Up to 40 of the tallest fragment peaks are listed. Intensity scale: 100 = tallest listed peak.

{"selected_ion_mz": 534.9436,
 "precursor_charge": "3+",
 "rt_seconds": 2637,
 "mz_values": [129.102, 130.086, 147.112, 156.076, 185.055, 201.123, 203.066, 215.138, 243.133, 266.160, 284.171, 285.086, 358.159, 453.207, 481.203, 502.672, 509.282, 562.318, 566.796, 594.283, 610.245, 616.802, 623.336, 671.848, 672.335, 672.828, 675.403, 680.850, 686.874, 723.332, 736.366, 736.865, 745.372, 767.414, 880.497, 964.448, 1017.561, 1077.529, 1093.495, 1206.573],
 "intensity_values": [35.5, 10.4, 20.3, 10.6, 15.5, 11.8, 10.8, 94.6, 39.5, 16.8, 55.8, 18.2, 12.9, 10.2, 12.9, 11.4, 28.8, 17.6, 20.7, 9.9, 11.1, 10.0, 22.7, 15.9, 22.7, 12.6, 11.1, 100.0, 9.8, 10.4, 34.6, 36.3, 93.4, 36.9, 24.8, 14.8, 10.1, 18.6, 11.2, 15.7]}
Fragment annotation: 147.112 (y1 +K); 284.171 (y2 +H); 767.414 (y6); 880.497 (y7 +L); 1017.561 (y8 +H); 509.282 (y8(2+)); 566.796 (y9(2+) +D); 623.336 (y10(2+) +L); 680.850 (y11(2+) +D); 745.372 (y12(2+) +E); 243.133 (b2 +LE); 358.159 (b3 +D); 723.332 (b6 +LDH); 1206.573 (b10); 129.102 (y1-H2O); 130.086 (y1-NH3); 266.160 (y2-H2O); 671.848 (y11-H2O(2+)); 672.335 (y11-NH3(2+)); 736.366 (y12-H2O(2+)); 736.865 (y12-NH3(2+)); 215.138 (a2); 481.203 (int(DLDH))
Peptide matches:
- LEDLDHLNQQIHK: 99%
Molecular formula: C69H111N21O23
Monoisotopic mass: 1601.8162 Da
Share of listed intensity explained: 78%
Cleavages seen: 10 of 12
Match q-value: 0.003
Order taken from the database: N8-Q10

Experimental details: The peptides result from digestion with trypsin. Method used for fragmentation: HCD.